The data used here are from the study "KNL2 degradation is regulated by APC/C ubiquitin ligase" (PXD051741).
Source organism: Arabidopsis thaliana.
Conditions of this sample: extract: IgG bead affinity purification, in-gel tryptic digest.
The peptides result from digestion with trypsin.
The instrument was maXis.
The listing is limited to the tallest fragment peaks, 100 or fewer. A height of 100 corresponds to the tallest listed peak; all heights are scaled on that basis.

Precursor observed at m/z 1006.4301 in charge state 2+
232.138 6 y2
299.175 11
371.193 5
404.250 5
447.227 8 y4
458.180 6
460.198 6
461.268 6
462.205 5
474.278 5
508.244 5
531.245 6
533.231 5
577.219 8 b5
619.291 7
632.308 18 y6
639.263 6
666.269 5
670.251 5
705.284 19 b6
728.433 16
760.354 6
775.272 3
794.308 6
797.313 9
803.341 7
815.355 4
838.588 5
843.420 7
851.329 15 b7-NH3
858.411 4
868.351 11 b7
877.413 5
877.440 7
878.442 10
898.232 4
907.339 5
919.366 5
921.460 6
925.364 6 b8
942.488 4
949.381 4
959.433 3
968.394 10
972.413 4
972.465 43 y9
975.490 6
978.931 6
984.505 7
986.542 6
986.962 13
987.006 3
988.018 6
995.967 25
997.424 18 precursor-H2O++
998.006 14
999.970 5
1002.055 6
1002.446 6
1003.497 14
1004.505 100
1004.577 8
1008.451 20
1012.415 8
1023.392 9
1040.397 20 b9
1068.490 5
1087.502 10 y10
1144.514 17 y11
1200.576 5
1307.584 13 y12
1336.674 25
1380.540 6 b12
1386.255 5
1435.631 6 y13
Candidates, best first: {"ENFGEQYGDPGWGQSQGR": "90%"}
Theoretical neutral mass: 2010.8456 Da
Matched intensity: 30%
Backbone bonds with an ion: 8 of 17
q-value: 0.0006
Measured neutral mass: 2010.846 Da
Order not shown by the fragments: E1-E5, P10-W12, G13-Q14, S15-Q16, G17-R18